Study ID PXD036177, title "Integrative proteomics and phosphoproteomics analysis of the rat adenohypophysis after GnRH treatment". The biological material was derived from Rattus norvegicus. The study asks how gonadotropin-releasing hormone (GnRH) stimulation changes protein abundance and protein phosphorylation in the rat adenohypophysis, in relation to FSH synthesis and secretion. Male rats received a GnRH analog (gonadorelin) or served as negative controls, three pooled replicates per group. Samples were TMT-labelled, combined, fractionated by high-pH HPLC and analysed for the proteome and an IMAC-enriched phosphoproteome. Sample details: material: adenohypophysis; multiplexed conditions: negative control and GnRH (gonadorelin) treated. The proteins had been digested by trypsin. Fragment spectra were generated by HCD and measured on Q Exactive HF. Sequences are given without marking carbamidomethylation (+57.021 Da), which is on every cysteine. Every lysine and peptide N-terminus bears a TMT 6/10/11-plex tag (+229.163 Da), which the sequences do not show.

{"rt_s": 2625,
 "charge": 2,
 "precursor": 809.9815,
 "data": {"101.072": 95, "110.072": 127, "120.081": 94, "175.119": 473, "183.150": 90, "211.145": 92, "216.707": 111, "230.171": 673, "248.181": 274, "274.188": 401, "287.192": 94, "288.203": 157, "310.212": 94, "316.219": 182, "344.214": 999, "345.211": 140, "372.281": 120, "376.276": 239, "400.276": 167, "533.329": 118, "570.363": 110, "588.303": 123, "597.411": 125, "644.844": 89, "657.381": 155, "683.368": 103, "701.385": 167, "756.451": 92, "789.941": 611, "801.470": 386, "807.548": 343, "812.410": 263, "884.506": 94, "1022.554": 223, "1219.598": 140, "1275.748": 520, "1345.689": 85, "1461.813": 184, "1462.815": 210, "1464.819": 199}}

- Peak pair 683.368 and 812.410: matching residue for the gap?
  The difference is 129.042, which corresponds to glutamate (E), residue mass 129.043.

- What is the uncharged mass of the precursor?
  In daltons, 1617.948, from (m/z − 1.00728) × 2.

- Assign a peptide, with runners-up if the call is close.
  NPNQEPIPIVLR (secure)

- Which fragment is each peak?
  b1 = 344.214 | tag ion = 230.171 | y11 = 1275.748 | y1 = 175.119 | parent-NH3²⁺ = 801.470 | y7 = 807.548 | b5 = 812.410 | b7 = 1022.554 | a1 = 316.219 | y2 = 288.203 | y5 = 597.411 | b4 = 683.368 | immonium Q = 101.072 | int. PIV = 310.212 | int. PI = 211.145 | int. PI-CO = 183.150

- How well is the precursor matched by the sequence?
  The computed m/z is 809.9775; the error is therefore +4.9 ppm.